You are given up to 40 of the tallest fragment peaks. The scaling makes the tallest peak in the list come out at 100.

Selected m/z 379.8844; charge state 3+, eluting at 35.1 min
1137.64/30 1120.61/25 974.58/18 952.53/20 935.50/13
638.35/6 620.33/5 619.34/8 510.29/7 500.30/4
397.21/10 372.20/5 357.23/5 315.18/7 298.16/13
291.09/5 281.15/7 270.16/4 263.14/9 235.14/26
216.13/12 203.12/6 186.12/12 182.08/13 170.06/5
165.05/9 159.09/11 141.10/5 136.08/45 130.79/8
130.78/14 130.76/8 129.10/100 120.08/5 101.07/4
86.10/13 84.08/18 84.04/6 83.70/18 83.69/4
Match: GKWKQISKY - 0.99
Chemical formula: C54H84N14O13
Monoisotopic mass: 1136.6342 Da
Precursor error: -2.5 ppm
Intensity explained: 40%
Cleavages seen: 6 of 8
From protein: Inositol-pentakisphosphate 2-kinase (IPPK, Q9H8X2)
Taxon: Homo sapiens
Measured neutral mass: 1136.631 Da
Residues the ladder does not order: G1-K2, S7-K8
Fragment matches:
imm. Q-NH3: 84.04
imm. K-NH3: 84.08
imm. L/I: 86.10
imm. Q: 101.07
imm. Y: 136.08
imm. W: 159.09
y1: 182.08
b2: 186.12
b3: 372.20
y3: 397.21
b4: 500.30
y4: 510.29
y5: 638.35
y7-NH3: 935.50
y7: 952.53
parent: 1137.64

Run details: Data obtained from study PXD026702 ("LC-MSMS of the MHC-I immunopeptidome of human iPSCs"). This sample is of Homo sapiens origin. Sample conditions: strain: Fibro-iPSC; material: cells; treatment: interferon gamma; dose: 40 ng/mL; time: 72 hours; extract: MHC class I immunoprecipitation (W6/32). The peptides under study were measured in the absence of a protease digestion step. Data were collected on Q Exactive HF.